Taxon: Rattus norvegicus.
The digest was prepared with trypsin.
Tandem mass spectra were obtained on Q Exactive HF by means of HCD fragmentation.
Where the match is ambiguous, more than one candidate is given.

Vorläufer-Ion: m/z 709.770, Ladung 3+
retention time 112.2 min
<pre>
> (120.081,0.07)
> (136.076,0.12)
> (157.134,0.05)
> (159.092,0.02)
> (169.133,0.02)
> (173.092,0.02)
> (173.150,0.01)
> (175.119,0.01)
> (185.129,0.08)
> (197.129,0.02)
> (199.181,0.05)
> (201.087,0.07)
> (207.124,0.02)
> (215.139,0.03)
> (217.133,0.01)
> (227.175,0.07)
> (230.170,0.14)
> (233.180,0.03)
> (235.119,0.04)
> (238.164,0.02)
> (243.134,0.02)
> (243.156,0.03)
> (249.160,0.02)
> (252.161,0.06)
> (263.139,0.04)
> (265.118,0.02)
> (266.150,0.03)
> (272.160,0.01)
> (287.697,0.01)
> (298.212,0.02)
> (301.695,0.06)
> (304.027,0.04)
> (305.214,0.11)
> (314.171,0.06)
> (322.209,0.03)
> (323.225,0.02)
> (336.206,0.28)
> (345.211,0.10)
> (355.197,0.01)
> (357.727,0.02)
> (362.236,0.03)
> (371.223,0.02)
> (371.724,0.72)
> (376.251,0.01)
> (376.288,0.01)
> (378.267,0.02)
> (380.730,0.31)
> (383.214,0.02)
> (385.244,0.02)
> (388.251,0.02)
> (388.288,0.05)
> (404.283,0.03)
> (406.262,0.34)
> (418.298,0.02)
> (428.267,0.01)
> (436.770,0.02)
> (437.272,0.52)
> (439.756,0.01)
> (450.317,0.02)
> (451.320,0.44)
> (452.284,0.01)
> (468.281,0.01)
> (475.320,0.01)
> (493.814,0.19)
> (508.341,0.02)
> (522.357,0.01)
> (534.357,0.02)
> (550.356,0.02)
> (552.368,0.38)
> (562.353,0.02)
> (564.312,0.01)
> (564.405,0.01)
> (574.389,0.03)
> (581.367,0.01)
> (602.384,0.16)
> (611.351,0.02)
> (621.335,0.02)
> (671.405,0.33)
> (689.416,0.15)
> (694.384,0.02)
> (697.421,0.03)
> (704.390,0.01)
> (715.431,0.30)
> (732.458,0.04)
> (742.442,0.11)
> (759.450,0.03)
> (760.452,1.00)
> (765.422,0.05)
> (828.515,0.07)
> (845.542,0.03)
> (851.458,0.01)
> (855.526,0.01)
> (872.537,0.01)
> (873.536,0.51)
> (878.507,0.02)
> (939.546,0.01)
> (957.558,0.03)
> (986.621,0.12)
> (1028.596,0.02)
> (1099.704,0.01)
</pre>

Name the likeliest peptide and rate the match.
- [+304.2071]-TPVSALLLAEIYTK[+304.2071] 99%

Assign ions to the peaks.
136.076 (immonium Y); 157.134 (AL-CO internal); 169.133 (PV-CO internal); 173.092 (AE-CO internal); 185.129 (AL internal); 197.129 (PV internal); 199.181 (LL-CO internal); 201.087 (AE internal); 215.139 (EI-CO internal); 227.175 (LL internal); 243.134 (EI internal); 265.118 (YT internal); 272.160 (SAL internal); 298.212 (ALL internal); 305.214 (tag ion); 314.171 (LAE internal); 355.197 (PVSA internal); 378.267 (a1); 385.244 (SALL internal); 406.262 (b1); 451.320 (y1); 468.281 (PVSAL internal); 475.320 (a2); 534.357 (y2-H2O); 552.368 (y2); 574.389 (a3); 581.367 (PVSALL internal); 602.384 (b3); 671.405 (b4-H2O); 689.416 (b4); 697.421 (y3-H2O); 715.431 (y3); 732.458 (a5); 742.442 (b5-H2O); 760.452 (b5); 828.515 (y4); 845.542 (a6); 855.526 (b6-H2O); 873.536 (b6); 939.546 (y5-H2O); 957.558 (y5); 986.621 (b7); 1028.596 (y6); 1099.704 (b8)

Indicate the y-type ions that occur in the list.
y1, y2, y3, y4, y5 and y6.

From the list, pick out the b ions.
b1, b3, b4, b5, b6, b7 and b8.

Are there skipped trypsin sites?
No missed cleavages.

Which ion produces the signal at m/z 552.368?
The peak at m/z 552.368 is the ion y2, which here means the last 2 residues (TK), charge 1+.